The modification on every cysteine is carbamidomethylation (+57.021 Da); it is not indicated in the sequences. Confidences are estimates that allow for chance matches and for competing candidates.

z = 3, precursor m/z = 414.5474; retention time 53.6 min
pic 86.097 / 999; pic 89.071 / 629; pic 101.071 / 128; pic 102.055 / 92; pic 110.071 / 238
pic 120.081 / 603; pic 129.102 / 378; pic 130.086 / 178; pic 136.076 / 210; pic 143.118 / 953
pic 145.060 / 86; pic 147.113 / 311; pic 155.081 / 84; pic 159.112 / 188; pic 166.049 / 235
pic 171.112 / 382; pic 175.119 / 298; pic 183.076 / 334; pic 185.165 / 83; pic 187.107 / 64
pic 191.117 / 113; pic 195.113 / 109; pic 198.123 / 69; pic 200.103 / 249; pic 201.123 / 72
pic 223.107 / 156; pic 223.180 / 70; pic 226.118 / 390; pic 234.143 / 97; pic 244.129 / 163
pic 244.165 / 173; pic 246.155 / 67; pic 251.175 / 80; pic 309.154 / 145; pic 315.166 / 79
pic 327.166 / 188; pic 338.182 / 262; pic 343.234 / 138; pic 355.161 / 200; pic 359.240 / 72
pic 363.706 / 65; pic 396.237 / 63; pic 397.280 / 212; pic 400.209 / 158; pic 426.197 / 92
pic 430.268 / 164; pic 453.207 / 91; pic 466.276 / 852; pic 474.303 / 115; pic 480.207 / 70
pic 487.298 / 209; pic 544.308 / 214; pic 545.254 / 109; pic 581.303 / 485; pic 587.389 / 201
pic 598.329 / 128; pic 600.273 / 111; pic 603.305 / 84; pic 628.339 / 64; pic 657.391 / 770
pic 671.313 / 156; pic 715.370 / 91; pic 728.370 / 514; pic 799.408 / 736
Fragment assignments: {"y1 +K": 147.11, "y3 +YR": 466.28, "y4 +D": 581.30, "y5 +F": 728.37, "y6 +A": 799.41, "y6^2+": 400.21, "b2 +AQ": 200.10, "y1-H2O": 129.10, "y1-NH3": 130.09, "b2-NH3": 183.08, "b5-NH3": 426.20, "GSV-H2O internal": 226.12, "GSV internal": 244.13, "GSVA internal": 315.17, "immonium Q": 101.07, "immonium F": 120.08, "immonium Y": 136.08}
Match: AQGSVAFDYRK (0.99)
Calculated monoisotopic mass: 1240.6200 Da
Mass error: +0.3 ppm
Cleavages seen: 6 of 10
From protein: Spectrin beta chain (Sptbn2, Q68FG2)
Protein's organism: Mus musculus
Order taken from the database: A1-Q2, G3-V5, Y9-R10

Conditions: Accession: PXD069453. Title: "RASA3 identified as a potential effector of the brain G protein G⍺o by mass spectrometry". organism=Mus musculus. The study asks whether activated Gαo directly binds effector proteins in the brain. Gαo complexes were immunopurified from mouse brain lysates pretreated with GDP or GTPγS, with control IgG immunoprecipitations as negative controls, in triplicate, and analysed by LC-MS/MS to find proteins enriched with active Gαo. Recorded for this sample: material: whole brain lysate immunoprecipitate; treatment: anti-Gαo IP, GTPγS; dose: 100 µM nucleotide; extract: gel plug in-gel tryptic digest. Protease used: trypsin. Data acquired on Q Exactive Plus.